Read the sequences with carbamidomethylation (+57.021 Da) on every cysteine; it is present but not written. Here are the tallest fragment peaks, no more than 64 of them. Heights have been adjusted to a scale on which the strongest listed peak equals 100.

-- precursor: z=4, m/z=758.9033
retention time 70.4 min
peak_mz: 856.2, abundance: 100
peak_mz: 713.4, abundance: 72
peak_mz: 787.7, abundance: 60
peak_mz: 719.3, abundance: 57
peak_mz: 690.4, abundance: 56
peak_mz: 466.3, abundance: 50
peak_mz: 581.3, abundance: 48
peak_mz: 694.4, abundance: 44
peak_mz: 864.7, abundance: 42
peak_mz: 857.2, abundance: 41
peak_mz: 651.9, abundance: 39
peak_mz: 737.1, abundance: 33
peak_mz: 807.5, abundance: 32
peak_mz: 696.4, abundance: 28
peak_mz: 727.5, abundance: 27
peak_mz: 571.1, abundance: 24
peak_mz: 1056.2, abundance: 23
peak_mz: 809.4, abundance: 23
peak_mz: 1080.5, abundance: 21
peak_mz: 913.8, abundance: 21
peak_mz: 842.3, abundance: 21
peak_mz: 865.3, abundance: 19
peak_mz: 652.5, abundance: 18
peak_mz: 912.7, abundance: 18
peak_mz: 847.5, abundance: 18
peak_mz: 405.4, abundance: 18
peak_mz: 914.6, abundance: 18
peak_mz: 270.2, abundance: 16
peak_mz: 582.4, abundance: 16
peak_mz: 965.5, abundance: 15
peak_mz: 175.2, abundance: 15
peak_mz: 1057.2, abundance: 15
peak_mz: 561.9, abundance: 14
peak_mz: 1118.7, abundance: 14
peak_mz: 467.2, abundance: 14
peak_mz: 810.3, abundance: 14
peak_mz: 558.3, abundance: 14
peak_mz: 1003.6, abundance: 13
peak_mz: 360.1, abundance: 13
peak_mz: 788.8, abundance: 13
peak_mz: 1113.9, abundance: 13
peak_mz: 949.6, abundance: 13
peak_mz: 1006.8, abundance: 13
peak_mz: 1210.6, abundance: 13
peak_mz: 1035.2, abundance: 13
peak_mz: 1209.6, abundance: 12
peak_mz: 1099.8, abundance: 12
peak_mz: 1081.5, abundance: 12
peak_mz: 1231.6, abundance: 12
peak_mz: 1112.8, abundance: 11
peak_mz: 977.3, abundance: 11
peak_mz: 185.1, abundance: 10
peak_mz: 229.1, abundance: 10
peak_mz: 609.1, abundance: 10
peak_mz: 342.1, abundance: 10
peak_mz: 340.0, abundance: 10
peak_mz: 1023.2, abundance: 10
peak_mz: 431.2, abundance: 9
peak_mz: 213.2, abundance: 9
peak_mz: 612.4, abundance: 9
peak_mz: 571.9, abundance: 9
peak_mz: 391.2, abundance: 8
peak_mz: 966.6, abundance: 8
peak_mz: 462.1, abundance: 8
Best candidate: QARPENIIVGIRPEHIEDSALLDGYAR
ID confidence: 99%
Runners-up: none found
Molecular formula: C132H214N40O42 | Theoretical neutral mass: 3031.5839 Da | Share of listed intensity explained: 56% | Backbone bonds with an ion: 15 of 26 | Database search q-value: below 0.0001 | Protein: Trehalose import ATP-binding protein SugC (sugC, I7FJ82) | Protein positions: 276-302 | Organism: Mycolicibacterium smegmatis | Precursor neutral mass: 3031.584 Da | Residues the ladder does not order: Q1-N6, G10-E14, G24-A26
Interpreted peaks:
- b15(2+), 856.2
- b14(2+), 787.7
- b19(3+), 719.3
- b18(3+), 690.4
- y4, 466.3
- y5, 581.3
- y6, 694.4
- b17(3+), 651.9
- y7, 807.5
- b6, 696.4
- y19(2+), 1056.2
- b7, 809.4
- y10, 1080.5
- b16(2+), 912.7
- b7(2+), 405.4
- y9, 965.5
- y1, 175.2
- y4 isotope, 467.2
- b7 isotope, 810.3
- b9-H2O, 1003.6
- b20(2+), 1113.9
- y18(2+), 1006.8
- y11, 1209.6
- y10 isotope, 1081.5
- y20(2+), 1112.8
- b17(2+), 977.3
- y2-NH3, 229.1
- y3-H2O, 391.2
- y9 isotope, 966.6

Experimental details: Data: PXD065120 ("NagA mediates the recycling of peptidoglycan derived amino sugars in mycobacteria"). Taxon: Mycolicibacterium smegmatis. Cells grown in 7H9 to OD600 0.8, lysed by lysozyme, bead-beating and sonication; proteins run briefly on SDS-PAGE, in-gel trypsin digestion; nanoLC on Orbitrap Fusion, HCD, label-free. Conditions of this sample: material: whole cells; medium: Middlebrook 7H9; time: mid-exponential phase (OD600 0.8); genotype: nagA deletion mutant. Proteins were subjected to digestion with trypsin. For these measurements the instrument was Orbitrap Fusion. The fragment scans are low resolution (about ±0.5 m/z).